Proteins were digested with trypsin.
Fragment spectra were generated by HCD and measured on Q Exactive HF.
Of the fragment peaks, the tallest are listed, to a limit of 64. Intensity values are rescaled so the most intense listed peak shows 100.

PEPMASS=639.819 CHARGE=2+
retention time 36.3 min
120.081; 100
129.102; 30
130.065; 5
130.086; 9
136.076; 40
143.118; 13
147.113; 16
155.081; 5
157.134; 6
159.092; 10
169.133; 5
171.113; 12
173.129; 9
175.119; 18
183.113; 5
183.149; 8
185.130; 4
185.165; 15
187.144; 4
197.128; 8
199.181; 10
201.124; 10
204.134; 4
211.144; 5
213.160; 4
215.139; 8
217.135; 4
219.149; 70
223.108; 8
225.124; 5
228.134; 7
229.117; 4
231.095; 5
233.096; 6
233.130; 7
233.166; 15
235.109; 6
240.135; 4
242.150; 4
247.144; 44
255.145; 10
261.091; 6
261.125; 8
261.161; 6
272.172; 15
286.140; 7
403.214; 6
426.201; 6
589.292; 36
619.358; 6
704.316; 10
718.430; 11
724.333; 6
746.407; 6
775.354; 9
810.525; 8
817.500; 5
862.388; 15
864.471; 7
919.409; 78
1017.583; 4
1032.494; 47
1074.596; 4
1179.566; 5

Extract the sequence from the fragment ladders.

The precursor, m/z 639.819 with charge state 2+, has neutral mass 1277.623 Da.

y ladder, read from the C-terminal end, beginning with water plus a proton (19.018):
y1 175.119: +156.101 = R
y2 272.172: +97.053 = P
y3 403.214: +131.042 = M
y4 589.292: +186.078 = W
y5 704.316: +115.024 = D
y6 775.354: +71.038 = A
y7 862.388: +87.034 = S
y8 919.409: +57.021 = G
y9 1032.494: +113.085 = L/I
y10 1179.566: +147.072 = F
Whole peptide (MH+) minus the last y ion: 99.06 = V

The peptide that matches is VFIGSADWMPR, with a calculated mass of 1277.623 Da. Note that the steps do not separate L from I.

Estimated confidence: 99%
Ions assigned:
imm. F: 120.081
internal-IG-CO: 143.118
imm. W: 159.092
internal-IG: 171.113
y1: 175.119
a2: 219.149
internal-FI-CO: 233.166
b2: 247.144
y2-NH3: 255.145
internal-FI: 261.161
y2: 272.172
y3: 403.214
y4: 589.292
y5: 704.316
y6: 775.354
y7: 862.388
y8: 919.409
y9: 1032.494
y10: 1179.566